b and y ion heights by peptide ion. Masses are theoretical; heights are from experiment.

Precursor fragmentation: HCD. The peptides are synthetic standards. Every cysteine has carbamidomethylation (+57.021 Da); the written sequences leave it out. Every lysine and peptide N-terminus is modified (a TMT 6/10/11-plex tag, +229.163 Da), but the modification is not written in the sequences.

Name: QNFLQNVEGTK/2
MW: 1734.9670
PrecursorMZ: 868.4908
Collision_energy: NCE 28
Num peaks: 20
358.229 49 b1
376.276 45 y1
472.272 45 b2
477.323 15 y2
534.345 66 y3
619.340 57 b3
663.387 44 y4
732.424 41 b4
762.456 22 y5
860.483 100 b5
876.499 37 y6
974.526 38 b6
1004.557 27 y7
1073.594 24 b7
1117.641 23 y8
1202.637 23 b8
1259.658 6 b9
1264.710 10 y9
1360.706 9 b10
1378.753 21 y10

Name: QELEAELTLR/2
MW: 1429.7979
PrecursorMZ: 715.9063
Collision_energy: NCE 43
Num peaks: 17
175.119 100 y1
288.203 23 y2
358.229 39 b1
389.251 8 y3
416.232 3 y7^2
487.271 51 b2
502.335 31 y4
600.355 29 b3
631.377 4 y5
702.414 24 y6
729.398 54 b4
800.435 37 b5
831.457 8 y7
929.478 45 b6
944.541 12 y8
1042.562 6 b7
1073.584 10 y9

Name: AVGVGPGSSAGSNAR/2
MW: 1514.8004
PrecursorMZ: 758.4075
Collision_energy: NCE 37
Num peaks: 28
175.119 29 y1
246.156 8 y2
301.207 100 b1
360.199 4 y3
400.276 57 b2
447.231 3 y4
452.218 3 y10^2
457.297 74 b3
480.728 2 y11^2
504.252 7 y5
556.366 61 b4
575.290 8 y6
613.387 45 b5
662.322 9 y7
710.440 1 b6
767.461 8 b7
806.375 6 y9
854.493 10 b8
903.428 34 y10
941.525 8 b9
960.449 71 y11
1012.562 6 b10
1059.518 14 y12
1069.584 4 b11
1116.539 59 y13
1156.616 3 b12
1215.608 34 y14
1270.659 5 b13

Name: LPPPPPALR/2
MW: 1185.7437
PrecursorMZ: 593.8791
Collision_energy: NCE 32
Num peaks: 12
175.119 4 y1
277.176 1 y5^2
325.703 5 y6^2
343.254 56 b1
374.229 8 y7^2
422.756 13 y8^2
440.307 4 b2
456.293 1 y4
553.346 3 y5
650.398 13 y6
747.451 12 y7
844.504 100 y8